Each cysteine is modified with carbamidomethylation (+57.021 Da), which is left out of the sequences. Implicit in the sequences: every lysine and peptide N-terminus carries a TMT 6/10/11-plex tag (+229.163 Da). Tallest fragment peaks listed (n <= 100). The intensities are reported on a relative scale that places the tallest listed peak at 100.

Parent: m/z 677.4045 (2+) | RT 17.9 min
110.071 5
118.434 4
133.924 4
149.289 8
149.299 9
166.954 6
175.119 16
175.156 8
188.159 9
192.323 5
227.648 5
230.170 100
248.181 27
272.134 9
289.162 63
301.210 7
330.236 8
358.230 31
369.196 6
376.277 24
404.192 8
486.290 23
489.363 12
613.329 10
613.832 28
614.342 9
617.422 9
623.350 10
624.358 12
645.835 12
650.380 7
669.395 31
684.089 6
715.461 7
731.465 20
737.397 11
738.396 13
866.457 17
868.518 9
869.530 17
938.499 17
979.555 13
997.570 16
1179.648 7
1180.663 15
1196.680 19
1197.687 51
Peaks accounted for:
  376.277 y1
  489.363 y2
  617.422 y3
  731.465 y4
  868.518 y5
  358.230 b1
  486.290 b2
  623.350 b3
  737.397 b4
  369.196 b4^2
  979.555 y6-NH3
  330.236 a1
  110.071 H immonium
  230.170 whole tag
Best match: QQHNQLK
Certainty: firm, 99%
Modifications: only the fixed ones
Formula: C53[13C]8H102N16[15N]2O16
Theoretical neutral mass: 1352.7930 Da
Backbone bonds with an ion: 6 of 6
Order not shown by the fragments: none

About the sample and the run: Species in the dataset: Homo sapiens and Mus musculus. The sample: method: TMT isobaric labelling, high pH reversed-phase fractionation, nanoLC-MS/MS DDA; fraction: fraction 10. The peptides result from digestion with trypsin. These are HCD spectra.